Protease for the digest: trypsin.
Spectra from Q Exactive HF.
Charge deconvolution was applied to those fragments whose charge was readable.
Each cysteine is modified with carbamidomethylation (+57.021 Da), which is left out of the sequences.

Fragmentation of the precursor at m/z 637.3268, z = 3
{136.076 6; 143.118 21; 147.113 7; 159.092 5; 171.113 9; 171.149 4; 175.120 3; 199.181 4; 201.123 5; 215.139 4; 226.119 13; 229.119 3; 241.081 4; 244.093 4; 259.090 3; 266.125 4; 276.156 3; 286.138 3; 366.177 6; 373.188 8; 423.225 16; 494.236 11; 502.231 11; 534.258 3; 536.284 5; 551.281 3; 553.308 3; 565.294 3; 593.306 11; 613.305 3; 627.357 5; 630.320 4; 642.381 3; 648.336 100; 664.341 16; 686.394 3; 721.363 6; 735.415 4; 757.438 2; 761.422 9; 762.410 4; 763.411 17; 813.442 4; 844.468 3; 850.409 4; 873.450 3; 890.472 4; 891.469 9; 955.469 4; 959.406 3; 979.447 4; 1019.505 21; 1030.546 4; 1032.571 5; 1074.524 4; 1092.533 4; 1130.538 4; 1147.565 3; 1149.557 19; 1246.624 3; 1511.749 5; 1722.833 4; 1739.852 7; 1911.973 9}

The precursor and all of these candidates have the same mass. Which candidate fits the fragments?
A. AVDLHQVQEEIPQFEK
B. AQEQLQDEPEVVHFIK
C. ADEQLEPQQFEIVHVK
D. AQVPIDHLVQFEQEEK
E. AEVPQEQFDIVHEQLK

Result: A, AVDLHQVQEEIPQFEK. A count of matched b and y ions gives 19 for A, 1 for B, 1 for C, 3 for D and 1 for E.

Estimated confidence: 99%
Ion assignments:
143.118	a2
147.113	y1
171.113	b2
201.123	int DL-CO
226.119	int PQ
229.119	int DL
266.125	int HQ
276.156	y2
286.138	b3
366.177	int DLH
373.188	int PQF
423.225	y3
494.236	int DLHQ
502.231	int PQFE
534.258	y4-NH3
536.284	b5
551.281	y4
630.320	y5-H2O
648.336	y5
664.341	b6
735.415	a7
761.422	y6
763.411	b7
873.450	b8-H2O
890.472	y7
891.469	b8
1019.505	y8
1130.538	y9-NH3
1147.565	y9
1149.557	b10
1246.624	y10
1511.749	y12
1722.833	y14-NH3
1739.852	y14